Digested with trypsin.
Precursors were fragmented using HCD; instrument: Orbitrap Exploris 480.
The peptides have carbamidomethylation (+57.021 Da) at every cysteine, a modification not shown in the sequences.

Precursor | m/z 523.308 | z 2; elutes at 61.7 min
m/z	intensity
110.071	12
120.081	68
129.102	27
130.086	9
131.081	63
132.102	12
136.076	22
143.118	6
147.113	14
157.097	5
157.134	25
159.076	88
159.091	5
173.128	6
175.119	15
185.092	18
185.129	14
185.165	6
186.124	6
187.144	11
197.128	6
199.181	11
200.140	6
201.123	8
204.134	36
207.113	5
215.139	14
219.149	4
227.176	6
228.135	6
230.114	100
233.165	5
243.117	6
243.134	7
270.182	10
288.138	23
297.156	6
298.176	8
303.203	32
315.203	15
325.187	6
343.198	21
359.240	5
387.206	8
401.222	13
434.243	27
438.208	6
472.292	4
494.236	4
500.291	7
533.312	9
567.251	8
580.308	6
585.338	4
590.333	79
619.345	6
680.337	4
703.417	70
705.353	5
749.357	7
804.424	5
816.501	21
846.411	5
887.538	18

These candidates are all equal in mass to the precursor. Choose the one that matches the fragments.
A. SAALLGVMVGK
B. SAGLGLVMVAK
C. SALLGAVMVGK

SAALLGVMVGK, choice A.

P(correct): 99%
Peak annotations: 129.102 (y1-H2O); 130.086 (y1-NH3); 131.081 (a2); 147.113 (y1); 157.097 (internal GV); 157.134 (internal AL-CO); 159.076 (b2); 185.129 (internal AL); 186.124 (y2-H2O); 199.181 (internal LL-CO); 204.134 (y2); 227.176 (internal LL); 230.114 (b3); 270.182 (internal LGV); 288.138 (internal GVM); 303.203 (y3); 315.203 (a4); 325.187 (b4-H2O); 343.198 (b4); 387.206 (internal GVMV); 401.222 (internal LGVM); 434.243 (y4); 533.312 (y5); 590.333 (y6); 703.417 (y7); 816.501 (y8); 887.538 (y9)